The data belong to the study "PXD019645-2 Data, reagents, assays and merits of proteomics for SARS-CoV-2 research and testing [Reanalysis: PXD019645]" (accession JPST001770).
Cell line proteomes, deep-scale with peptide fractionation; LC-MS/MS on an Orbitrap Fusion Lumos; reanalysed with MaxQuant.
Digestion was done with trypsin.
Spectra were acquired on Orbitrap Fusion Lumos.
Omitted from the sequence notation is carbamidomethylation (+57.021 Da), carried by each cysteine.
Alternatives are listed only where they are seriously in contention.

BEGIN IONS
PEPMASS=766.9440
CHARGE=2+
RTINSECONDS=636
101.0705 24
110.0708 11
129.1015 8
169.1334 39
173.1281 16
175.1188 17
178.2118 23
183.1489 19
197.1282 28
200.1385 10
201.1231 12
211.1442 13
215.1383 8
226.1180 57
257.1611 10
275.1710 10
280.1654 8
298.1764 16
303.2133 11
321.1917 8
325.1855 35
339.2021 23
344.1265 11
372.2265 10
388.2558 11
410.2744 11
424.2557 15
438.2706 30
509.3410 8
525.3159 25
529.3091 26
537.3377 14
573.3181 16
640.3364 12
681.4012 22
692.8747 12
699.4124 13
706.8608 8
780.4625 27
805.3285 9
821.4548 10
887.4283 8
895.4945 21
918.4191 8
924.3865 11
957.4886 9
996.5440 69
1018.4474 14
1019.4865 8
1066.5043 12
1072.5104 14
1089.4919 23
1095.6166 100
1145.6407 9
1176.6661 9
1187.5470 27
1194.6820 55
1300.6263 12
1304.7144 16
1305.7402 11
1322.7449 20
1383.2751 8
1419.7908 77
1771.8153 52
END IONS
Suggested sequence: LPQVVTDVGVHLQK, 0.99
PTMs: none
Calculated monoisotopic mass: 1531.8722 Da
Precursor error: +0.8 ppm
Share of listed intensity explained: 62%
Annotation: y2 (275.17) | y3 (388.26) | y4 (525.32) | y6 (681.40) | y7 (780.46) | y8 (895.49) | y9 (996.54) | y10 (1095.62) | y11 (1194.68) | y12 (1322.74) | y13 (1419.79) | b2 (211.14) | b3 (339.20) | b4 (438.27) | b5 (537.34) | b11 (1145.64) | b11^2+ (573.32) | y1-H2O (129.10) | y2-H2O (257.16) | y11-H2O (1176.67) | y12-H2O (1304.71) | b3-H2O (321.19) | a2 (183.15) | a4 (410.27) | a5 (509.34) | VT-CO internal (173.13) | VT internal (201.12) | PQ internal (226.12) | PQV internal (325.19) | PQVV internal (424.26) | immonium Q (101.07) | immonium H (110.07)